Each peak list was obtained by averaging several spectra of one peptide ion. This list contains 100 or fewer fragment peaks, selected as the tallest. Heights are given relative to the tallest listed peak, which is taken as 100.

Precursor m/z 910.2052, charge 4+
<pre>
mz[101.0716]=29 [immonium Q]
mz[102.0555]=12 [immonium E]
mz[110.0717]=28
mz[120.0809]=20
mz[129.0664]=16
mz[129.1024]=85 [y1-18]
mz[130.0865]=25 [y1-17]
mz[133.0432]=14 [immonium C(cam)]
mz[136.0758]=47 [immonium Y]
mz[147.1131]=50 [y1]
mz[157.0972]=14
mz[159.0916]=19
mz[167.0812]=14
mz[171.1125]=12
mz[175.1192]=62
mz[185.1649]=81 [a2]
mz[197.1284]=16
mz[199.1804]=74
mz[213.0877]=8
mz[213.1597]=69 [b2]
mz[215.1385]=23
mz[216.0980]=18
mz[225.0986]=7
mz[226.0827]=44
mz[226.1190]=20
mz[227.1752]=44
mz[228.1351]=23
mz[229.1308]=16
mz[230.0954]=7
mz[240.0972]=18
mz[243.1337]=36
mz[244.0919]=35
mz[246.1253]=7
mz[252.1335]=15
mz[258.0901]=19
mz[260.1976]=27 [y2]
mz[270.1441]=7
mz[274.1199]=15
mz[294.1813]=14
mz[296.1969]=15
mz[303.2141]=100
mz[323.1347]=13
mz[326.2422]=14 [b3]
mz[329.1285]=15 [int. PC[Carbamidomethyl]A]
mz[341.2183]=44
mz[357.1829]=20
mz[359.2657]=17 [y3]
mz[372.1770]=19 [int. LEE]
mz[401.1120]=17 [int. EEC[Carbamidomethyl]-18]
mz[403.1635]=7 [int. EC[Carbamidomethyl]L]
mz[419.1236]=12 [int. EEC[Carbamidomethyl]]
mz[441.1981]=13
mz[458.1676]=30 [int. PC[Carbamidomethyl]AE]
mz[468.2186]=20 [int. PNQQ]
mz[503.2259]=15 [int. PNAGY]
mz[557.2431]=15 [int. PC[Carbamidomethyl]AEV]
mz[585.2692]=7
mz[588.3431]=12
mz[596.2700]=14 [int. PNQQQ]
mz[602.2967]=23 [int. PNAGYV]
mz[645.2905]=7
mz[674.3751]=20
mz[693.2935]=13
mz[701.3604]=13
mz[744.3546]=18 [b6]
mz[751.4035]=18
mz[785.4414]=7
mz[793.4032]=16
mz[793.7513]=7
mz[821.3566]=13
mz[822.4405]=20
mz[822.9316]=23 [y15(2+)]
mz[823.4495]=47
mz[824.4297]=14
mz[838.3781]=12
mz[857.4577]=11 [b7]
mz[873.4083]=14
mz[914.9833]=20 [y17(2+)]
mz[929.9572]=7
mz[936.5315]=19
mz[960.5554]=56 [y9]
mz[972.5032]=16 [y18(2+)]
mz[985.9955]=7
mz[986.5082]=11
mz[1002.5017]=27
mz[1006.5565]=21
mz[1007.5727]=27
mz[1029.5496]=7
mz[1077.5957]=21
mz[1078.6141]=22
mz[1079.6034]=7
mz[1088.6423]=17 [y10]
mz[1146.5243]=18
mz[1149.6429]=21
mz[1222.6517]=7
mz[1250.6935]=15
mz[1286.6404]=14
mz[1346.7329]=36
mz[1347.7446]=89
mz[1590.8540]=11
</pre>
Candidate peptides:
1. IVLEEC[Carbamidomethyl]LPNQQQNQN[Deamidated]PSPC[Carbamidomethyl]AEVKPNAGYVVLK [likely, 70%]
2. IVLEEC[Carbamidomethyl]LPN[Deamidated]QQQNQNPSPC[Carbamidomethyl]AEVKPNAGYVVLK [long shot, 10%]
3. IVLEEC[Carbamidomethyl]LPNQQQN[Deamidated]QNPSPC[Carbamidomethyl]AEVKPNAGYVVLK [long shot, 10%]
The doubt is over which residue is modified.
Protein: CDP-diacylglycerol pyrophosphatase (cdh, P06282)
Position in protein: 37-68
Organism: Escherichia coli

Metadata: Taxon: Escherichia coli. Fragmentation was carried out by HCD.